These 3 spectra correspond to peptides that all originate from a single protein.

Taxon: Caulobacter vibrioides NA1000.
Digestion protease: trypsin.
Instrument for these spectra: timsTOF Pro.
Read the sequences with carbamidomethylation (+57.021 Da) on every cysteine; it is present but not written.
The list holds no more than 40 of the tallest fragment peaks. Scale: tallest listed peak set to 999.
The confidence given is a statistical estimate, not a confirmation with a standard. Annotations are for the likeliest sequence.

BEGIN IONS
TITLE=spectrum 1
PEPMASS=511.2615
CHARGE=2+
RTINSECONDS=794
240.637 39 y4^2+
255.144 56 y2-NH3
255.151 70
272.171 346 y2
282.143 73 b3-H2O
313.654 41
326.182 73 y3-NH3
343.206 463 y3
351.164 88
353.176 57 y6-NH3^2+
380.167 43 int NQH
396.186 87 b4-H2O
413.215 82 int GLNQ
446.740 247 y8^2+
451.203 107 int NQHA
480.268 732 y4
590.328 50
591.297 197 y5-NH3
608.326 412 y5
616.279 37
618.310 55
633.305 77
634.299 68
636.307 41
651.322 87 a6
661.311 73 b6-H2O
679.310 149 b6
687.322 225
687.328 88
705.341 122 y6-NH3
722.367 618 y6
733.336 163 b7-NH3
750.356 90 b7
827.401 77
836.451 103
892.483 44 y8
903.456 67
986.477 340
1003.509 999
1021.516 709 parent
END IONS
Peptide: EGLNQHAPR
Confidence: 99%

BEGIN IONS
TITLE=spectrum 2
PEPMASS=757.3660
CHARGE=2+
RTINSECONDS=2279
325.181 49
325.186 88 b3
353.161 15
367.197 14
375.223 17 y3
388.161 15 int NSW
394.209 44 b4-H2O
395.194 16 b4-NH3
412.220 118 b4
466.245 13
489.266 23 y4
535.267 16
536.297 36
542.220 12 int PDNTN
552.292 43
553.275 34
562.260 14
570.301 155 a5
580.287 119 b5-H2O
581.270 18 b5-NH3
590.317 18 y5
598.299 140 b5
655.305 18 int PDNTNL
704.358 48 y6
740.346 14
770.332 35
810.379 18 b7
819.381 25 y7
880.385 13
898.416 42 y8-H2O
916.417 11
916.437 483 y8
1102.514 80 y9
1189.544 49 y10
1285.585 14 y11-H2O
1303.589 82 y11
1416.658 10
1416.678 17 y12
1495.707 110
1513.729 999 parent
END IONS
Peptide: PLNSWPDNTNLDK
Confidence: 99%

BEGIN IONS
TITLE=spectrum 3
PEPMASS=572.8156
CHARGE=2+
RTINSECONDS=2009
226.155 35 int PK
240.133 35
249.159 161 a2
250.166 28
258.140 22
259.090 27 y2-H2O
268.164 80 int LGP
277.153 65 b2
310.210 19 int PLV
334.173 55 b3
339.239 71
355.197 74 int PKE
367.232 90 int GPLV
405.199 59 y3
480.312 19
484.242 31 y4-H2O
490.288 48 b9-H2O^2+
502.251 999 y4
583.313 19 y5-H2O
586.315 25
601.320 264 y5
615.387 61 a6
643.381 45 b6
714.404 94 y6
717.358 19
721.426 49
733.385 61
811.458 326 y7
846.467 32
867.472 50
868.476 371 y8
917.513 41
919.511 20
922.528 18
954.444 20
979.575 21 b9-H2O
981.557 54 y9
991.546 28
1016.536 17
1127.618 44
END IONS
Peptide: YLGPLVPKEE
Confidence: 99%

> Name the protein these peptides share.
Catalase-peroxidase (katG, O31066).

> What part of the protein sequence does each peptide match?
EGLNQHAPR (34-42), PLNSWPDNTNLDK (119-131), YLGPLVPKEE (413-422).

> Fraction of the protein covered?
Covered: 32 of 727 residues = 4%.